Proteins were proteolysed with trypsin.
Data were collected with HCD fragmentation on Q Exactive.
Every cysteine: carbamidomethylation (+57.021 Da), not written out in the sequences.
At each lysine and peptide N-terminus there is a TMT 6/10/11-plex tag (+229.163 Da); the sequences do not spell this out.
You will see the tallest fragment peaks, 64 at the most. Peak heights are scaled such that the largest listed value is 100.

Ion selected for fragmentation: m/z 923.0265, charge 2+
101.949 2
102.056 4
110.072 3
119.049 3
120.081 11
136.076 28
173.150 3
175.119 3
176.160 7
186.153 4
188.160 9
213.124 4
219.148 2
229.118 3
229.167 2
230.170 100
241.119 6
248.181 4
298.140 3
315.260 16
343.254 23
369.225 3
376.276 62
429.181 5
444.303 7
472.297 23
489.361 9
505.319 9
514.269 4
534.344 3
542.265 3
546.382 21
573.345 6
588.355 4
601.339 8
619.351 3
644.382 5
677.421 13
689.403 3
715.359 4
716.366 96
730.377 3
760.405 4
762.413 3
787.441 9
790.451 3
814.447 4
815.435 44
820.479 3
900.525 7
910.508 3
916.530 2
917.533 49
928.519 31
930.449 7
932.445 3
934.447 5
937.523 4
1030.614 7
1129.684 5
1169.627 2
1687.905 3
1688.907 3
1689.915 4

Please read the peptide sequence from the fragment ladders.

In neutral form, the 2+ precursor at m/z 923.0265 has a mass of 1844.038 Da.

Reading from the C-terminal end, the y series starts at water plus a proton (19.018):
y1 376.276: +357.258 = K(+229.16)
y2 489.361: +113.085 = L/I
y3 546.382: +57.021 = G
y4 677.421: +131.039 = M
y5 820.479: +143.058 = E(+14.02)
y6 917.533: +97.054 = P
y7 1030.614: +113.081 = L/I
y8 1129.684: +99.070 = V
Subtracting the last y ion from MH+: 715.36 = a gap, left open

b ions in order from the N-terminus, measured from a proton (1.007):
b1 343.254: +342.247 = L/I with the terminal +229.16
b2 472.297: +129.043 = E
b3 601.339: +129.042 = E
b4 716.366: +115.027 = D
b5 815.435: +99.069 = V
b6 928.519: +113.084 = L/I

The peptide comes out as LEEDVLPE[Methyl]MGIK, calculated mass 1844.037 Da. The steps do not tell L from I, so the letters chosen there are not shown by the ladders.

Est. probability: 0.90
Peak annotations:
intact tag 230.170
b4 716.366
y1 376.276
y6 917.533
b5 815.435
b6 928.519
b1 343.254
b2 472.297
y3 546.382
a1 315.260
y4 677.421
y2 489.361
a5 787.441
b3 601.339
a2 444.303
y7 1030.614
a6 900.525
internal-PE[Methyl] 241.119
a3 573.345
internal-PE[Methyl]MG 429.181
y8 1129.684
Imm-E 102.056
internal-PE[Methyl]-28 213.124
internal-PE[Methyl]MGI 542.265
b6-18 910.508
y5 820.479